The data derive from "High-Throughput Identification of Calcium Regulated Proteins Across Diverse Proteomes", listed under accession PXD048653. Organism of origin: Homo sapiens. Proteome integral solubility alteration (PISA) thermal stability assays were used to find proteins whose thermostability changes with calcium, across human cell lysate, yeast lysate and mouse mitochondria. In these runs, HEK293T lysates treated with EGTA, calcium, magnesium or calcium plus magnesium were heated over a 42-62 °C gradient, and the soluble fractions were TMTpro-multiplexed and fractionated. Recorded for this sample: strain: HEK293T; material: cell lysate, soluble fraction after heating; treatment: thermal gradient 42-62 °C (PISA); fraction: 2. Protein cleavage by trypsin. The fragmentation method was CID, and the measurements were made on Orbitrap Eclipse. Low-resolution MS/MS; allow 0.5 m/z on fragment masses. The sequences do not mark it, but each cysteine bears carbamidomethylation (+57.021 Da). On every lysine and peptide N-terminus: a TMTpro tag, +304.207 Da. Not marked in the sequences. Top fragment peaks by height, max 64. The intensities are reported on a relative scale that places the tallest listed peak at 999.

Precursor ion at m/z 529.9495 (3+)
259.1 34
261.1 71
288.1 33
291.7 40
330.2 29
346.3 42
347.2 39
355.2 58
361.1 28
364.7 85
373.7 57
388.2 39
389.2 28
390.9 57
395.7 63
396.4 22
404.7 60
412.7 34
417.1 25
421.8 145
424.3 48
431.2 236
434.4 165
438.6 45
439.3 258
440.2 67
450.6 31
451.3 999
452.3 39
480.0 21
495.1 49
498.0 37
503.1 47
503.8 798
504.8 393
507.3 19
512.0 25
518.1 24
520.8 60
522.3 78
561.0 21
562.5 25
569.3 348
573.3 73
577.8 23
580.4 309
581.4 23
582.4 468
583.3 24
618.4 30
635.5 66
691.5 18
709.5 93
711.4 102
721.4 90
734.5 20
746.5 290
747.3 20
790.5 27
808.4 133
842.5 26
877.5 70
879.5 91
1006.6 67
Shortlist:
  EPSQMEMK (prob. 99%)
Precursor error: -1.7 ppm | Backbone bonds with an ion: 6 of 7 | Taxon: Homo sapiens | Order not shown by the fragments: P2-S3
What each peak is: 451.3: y1 +K | 582.4: y2 +M | 711.4: y3 +E | 842.5: y4 +M | 421.8: y4^2 | 577.8: y7^2 +PSQ | 618.4: b3 +EPS | 746.5: b4 +Q | 373.7: b4^2 | 877.5: b5 +M | 439.3: b5^2 | 1006.6: b6 +E | 503.8: b6^2 | 569.3: b7^2 +M | 364.7: b4-H2O^2 | 434.4: b1 or y1-NH3 | 452.3: y1 isotope | 583.3: y2 isotope | 747.3: b4 isotope